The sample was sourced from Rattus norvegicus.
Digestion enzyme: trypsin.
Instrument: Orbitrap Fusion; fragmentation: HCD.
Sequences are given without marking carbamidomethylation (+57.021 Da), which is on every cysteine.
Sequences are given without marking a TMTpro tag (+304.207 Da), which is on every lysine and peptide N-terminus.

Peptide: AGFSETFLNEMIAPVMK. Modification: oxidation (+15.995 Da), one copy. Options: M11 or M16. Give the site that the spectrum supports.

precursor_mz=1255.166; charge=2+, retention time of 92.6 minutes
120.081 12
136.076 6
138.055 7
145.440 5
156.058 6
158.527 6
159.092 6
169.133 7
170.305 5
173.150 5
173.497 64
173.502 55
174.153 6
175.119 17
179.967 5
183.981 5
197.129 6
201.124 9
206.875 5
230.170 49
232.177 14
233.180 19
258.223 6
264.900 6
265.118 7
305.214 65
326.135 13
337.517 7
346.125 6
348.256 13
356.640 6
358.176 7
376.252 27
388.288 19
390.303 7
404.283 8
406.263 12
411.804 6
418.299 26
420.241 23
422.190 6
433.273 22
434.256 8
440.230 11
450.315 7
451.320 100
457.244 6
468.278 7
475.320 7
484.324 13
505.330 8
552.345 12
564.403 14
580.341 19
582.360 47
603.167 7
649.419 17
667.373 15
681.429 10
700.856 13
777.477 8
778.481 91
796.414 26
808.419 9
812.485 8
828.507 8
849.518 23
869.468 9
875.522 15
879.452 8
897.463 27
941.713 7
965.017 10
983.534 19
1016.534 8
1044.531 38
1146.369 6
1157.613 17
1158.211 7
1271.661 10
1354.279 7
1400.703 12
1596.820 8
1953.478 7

Assigned site M11: AGFSETFLNEM[Oxidation]IAPVMK. Ion evidence (y2 at 582.360, y4 at 778.481 and y5 at 849.518) fits M11, not M16.

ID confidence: 99%
Peak labels: 120.081: imm F, 169.133: PV-CO internal, 197.129: PV internal, 305.214: intact tag, 348.256: a1, 376.252: b1, 433.273: b2, 451.320: y1, 552.345: a3, 580.341: b3, 582.360: y2, 667.373: b4, 681.429: y3, 778.481: y4, 796.414: b5, 849.518: y5, 869.468: a6, 879.452: b6-H2O, 897.463: b6, 1016.534: a7, 1044.531: b7, 1157.613: b8, 1271.661: b9, 1400.703: b10, 1596.820: b12-CH4SO